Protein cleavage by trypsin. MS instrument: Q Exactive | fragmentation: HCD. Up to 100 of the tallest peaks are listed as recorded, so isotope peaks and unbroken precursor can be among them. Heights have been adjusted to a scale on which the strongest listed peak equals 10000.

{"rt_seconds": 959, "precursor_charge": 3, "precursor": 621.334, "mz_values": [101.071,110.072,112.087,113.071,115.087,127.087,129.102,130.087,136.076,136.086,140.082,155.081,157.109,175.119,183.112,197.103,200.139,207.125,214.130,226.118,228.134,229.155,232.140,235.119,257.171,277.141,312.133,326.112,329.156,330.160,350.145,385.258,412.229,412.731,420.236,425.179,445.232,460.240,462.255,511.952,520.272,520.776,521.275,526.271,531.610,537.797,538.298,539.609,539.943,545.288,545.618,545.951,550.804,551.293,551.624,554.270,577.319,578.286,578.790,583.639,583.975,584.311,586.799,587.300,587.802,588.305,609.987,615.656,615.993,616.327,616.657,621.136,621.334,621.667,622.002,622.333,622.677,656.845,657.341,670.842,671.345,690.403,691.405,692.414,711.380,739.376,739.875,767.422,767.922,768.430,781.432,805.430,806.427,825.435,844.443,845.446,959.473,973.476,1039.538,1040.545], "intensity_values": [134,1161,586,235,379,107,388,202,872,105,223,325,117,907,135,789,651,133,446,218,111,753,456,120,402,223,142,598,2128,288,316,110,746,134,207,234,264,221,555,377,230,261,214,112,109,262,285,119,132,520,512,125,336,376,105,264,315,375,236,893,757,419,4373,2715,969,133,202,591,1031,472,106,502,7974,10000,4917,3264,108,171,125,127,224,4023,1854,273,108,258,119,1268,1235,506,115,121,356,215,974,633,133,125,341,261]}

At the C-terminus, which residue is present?
The residue is leucine or isoleucine (L/I).

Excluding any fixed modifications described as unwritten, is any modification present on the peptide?
No.

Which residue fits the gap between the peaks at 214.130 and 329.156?
Gap of 115.026 observed, consistent with residue mass 115.027 for aspartate (D).

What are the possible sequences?
GRDPGALRPHDPAHRPL (almost certain)

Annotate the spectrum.
110.072: H immonium, 112.087: R-NH3 immonium, 127.087: int PG-CO, 155.081: int PG, 197.103: b2-NH3, 207.125: int PH-CO, 214.130: b2, 226.118: int PGA, 229.155: y2, 235.119: int PH, 312.133: b3-NH3, 329.156: b3, 330.160: b3 iso1, 350.145: int PHD, 385.258: y3, 412.229: b8(2+), 412.731: b8(2+) iso1, 462.255: int PAHR, 511.952: y14(3+), 520.272: y9(2+), 520.776: b10-NH3(2+), 521.275: b10-NH3(2+) iso1, 526.271: a6, 554.270: b6, 578.286: b11-NH3(2+), 578.790: b11-NH3(2+) iso1, 586.799: b11(2+), 587.300: b11(2+) iso1, 587.802: b11(2+) iso2, 588.305: b11(2+) iso3, 615.656: parent-NH3(3+), 615.993: parent-NH3(3+) iso1, 616.327: parent-NH3(3+) iso2, 616.657: parent-NH3(3+) iso3, 621.334: parent(3+), 621.667: parent(3+) iso1, 622.002: parent(3+) iso2, 622.333: parent(3+) iso3, 670.842: b13(2+), 690.403: y6, 691.405: y6 iso1, 692.414: y6 iso2, 739.376: b14(2+), 739.875: b14(2+) iso1, 767.422: y14(2+), 767.922: y14(2+) iso1, 768.430: y14(2+) iso2, 805.430: y7, 806.427: b8-NH3, 1039.538: y9, 1040.545: y9 iso1